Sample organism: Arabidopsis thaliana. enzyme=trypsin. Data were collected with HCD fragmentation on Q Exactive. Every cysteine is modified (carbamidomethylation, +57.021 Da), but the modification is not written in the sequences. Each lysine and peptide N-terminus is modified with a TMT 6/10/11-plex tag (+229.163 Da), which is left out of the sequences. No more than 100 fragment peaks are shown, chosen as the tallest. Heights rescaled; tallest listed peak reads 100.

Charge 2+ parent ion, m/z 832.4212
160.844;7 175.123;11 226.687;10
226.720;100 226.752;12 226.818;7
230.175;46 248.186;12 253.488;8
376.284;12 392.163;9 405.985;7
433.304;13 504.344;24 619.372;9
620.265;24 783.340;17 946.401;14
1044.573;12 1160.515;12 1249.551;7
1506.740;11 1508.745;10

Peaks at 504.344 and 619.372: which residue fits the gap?
The interval measures 115.028 and matches aspartate (D), residue mass 115.027.

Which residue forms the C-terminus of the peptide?
Lysine, written K.

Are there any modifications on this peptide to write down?
Nope.

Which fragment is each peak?
intact tag at 230.175, y1 at 376.284, y2 at 433.304, y3 at 504.344, y4 at 619.372, b3 at 620.265, b4 at 783.340, b5 at 946.401, y7 at 1044.573

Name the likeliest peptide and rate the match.
CDDYYVDAGK
Confidence in the match: firm, 99%

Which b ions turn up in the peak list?
b3, b4 and b5.